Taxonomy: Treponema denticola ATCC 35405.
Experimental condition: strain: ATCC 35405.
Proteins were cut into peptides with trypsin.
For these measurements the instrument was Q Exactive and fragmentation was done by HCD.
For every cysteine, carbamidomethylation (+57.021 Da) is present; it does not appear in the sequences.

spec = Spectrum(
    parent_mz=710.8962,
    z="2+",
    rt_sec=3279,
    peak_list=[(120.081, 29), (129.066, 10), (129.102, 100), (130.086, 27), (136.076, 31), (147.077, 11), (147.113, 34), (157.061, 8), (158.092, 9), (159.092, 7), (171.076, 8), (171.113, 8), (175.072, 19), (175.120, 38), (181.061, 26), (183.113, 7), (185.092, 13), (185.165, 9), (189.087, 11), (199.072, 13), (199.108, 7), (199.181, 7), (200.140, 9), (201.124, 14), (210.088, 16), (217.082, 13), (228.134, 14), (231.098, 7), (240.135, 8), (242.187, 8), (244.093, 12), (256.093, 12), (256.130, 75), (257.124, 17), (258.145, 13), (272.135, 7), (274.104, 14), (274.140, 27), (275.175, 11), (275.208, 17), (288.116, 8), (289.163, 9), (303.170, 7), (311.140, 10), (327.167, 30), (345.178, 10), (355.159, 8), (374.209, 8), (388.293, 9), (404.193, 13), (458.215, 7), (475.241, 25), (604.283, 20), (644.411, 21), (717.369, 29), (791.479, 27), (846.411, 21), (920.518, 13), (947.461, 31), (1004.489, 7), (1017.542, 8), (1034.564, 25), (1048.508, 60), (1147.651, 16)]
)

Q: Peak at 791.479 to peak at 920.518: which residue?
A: The spacing of 129.039 matches glutamate (E), whose residue mass is 129.043.

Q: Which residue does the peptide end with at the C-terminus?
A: Lysine (K)

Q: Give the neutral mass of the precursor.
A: With 1.00728 as the proton mass, (m/z − 1.00728) × 2 = 1419.778 Da.

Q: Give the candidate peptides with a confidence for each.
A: {"SSVLNEFGAQIKK": 0.99}

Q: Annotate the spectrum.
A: 129.102 y1-H2O, 256.130 b3-H2O, 147.113 y1, 120.081 F immonium, 791.479 y7, 130.086 y1-NH3, 274.140 b3, 1034.564 y9, 644.411 y6, 175.072 b2, 275.208 y2, 257.124 int GAQ, 1147.651 y10, 920.518 y8, 404.193 int FGAQ, 147.077 a2, 388.293 y3, 157.061 b2-H2O, 1017.542 y9-NH3

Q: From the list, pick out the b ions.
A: b2 and b3.

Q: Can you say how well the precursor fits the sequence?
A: Computed m/z 710.8934, giving +4.0 ppm error.

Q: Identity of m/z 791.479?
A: The peak at m/z 791.479 comes from y7, that is, the last 7 residues (FGAQIKK), charge 1+.

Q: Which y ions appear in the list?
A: y1, y2, y3, y6, y7, y8, y9 and y10.